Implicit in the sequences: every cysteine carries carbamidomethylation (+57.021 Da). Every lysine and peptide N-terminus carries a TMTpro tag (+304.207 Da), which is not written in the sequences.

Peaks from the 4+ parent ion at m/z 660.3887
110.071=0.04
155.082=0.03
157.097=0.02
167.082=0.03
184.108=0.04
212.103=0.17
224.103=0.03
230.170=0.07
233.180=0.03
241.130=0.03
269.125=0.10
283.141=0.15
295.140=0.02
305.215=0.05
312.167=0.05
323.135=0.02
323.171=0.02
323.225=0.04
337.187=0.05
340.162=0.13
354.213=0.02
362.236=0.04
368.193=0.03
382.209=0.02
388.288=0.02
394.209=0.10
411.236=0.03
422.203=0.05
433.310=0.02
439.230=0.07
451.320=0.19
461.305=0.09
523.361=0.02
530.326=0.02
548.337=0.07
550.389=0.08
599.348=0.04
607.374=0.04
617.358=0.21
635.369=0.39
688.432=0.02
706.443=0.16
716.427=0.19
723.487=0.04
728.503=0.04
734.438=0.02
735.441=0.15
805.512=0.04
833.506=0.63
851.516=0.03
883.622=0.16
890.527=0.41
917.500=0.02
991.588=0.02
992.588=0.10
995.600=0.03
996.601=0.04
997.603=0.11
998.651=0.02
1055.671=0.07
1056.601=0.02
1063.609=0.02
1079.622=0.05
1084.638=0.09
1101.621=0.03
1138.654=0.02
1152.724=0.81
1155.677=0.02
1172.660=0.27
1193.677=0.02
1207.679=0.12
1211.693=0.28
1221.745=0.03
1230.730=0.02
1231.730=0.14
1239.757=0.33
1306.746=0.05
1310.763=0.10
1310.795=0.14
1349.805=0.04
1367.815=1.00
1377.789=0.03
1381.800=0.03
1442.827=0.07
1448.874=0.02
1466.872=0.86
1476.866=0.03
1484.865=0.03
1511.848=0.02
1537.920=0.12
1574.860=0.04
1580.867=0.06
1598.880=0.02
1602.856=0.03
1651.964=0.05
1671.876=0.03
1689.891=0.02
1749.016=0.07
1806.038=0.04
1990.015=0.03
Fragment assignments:
451.320: y1 +K
883.622: y2 +K
998.651: y3 +D
1055.671: y4 +G
1152.724: y5 +P
1239.757: y6 +S
1310.795: y7 +A
1367.815: y8 +G
1466.872: y9 +V
1537.920: y10 +A
1651.964: y11 +N
1749.016: y12 +P
1806.038: y13 +G
362.236: b1 +G
461.305: b2 +V
548.337: b3 +S
635.369: b4 +S
734.438: b5 +V
833.506: b6 +V
890.527: b7 +G
1101.621: b9 +PN
1172.660: b10 +A
1221.745: y6-H2O
1349.805: y8-H2O
1448.874: y9-H2O
530.326: b3-H2O
617.358: b4-H2O
716.427: b5-H2O
433.310: a2
607.374: a4
706.443: a5
805.512: a6
155.082: GP internal
157.097: VG internal
184.108: PN-CO internal
212.103: PN internal
269.125: GPN internal
283.141: PNA internal
340.162: GPNA internal
368.193: VGPN internal
382.209: PNAV internal
439.230: PNAVG internal
305.215: cleaved tag
Proposed peptide: GVSSVVGPNAVGASPGDKK
Assignment confidence: 99%
Mods: only the fixed ones | Chemical formula: C97[13C]21H199N25[15N]6O35 | Calculated monoisotopic mass: 2637.5272 Da | Precursor error: -0.6 ppm | Bonds covered: 18 of 18 | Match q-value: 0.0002 | Species: Rattus norvegicus | Measured neutral mass: 2637.526 Da | Residues the ladder does not order: none

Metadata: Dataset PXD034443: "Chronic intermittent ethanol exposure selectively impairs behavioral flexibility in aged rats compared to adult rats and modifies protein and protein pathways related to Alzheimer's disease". The sample was prepared from Rattus norvegicus. The enzyme used for digestion was trypsin. Measurements were performed with Q Exactive HF as the instrument.